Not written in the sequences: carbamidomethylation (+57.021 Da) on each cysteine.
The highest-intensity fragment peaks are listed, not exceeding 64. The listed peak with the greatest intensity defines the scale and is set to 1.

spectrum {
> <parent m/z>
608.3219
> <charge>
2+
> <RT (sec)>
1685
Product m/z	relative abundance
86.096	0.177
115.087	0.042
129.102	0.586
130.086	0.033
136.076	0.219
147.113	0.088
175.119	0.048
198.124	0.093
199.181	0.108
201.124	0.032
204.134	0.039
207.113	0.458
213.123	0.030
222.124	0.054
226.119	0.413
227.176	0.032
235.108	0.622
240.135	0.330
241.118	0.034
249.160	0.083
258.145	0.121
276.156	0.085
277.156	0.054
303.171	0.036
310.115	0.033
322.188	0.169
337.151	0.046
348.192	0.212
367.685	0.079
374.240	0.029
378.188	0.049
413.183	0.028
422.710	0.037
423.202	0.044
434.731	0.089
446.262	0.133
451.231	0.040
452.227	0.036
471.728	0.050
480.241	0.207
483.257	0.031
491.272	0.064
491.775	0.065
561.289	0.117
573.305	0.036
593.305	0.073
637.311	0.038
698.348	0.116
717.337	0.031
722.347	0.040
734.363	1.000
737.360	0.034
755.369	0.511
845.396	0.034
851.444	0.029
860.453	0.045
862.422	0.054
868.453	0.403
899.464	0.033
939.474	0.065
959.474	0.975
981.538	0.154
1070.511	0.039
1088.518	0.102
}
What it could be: none found
Precursor neutral mass: 1214.629 Da

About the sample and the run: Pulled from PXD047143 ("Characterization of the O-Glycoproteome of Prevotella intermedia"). Organism of origin: Prevotella intermedia ATCC 25611 = DSM 20706. Sample details: strain: ATCC 25611. Proteins were subjected to digestion with trypsin. Tandem mass spectra were obtained on Orbitrap Fusion Lumos.